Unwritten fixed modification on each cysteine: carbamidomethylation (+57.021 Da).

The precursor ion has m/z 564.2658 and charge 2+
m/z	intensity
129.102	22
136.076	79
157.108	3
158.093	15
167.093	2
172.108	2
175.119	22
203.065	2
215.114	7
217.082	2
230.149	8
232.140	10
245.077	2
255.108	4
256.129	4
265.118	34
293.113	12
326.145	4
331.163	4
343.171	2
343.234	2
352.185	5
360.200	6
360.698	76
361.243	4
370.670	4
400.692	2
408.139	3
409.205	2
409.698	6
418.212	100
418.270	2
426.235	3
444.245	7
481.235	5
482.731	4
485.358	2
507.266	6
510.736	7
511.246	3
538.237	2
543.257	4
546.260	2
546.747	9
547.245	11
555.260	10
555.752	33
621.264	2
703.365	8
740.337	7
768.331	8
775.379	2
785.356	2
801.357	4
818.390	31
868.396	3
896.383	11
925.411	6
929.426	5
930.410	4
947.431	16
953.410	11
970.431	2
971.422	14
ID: YEDRGFQGR (confidence 0.99)
Mods: none | Calculated mass: 1126.5156 Da | Error: +1.3 ppm | Cleavages seen: 7 of 8 | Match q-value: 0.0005 | From protein: Gamma-crystallin D (CRYGD, P07320) | Protein positions: 7-15 | Protein's organism: Homo sapiens | Observed mass: 1126.517 Da | Order taken from the database: R4-G5
Peak annotations: y7++ 418.21; immonium Y 136.08; y6++ 360.70; a2 265.12; parent-NH3++ 555.75; y7-NH3 818.39; y1 175.12; y8-NH3 947.43; y1-NH3 158.09; b2 293.11; b7 896.38; b8 953.41; y2 232.14; parent-H2O++ 555.26; b6 768.33; y6-NH3 703.37; a6 740.34; y2-NH3 215.11; y3 360.20; a8 925.41; y7-NH3++ 409.70; y4 507.27; y6-NH3++ 352.19; y8++ 482.73; y1-H2O 157.11; a7 868.40; b3 408.14; y3-NH3 343.17; internal ED 245.08; y7-H2O++ 409.21; internal ED-CO 217.08; b5 621.26

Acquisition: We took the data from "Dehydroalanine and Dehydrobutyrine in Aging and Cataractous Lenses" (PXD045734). The sample was sourced from Homo sapiens. Recorded for this sample: material: lens fiber cells; extract: urea-insoluble fraction; lens region: outer nucleus. The digest was prepared with trypsin. Instrument used: Q Exactive. Fragmentation used: HCD.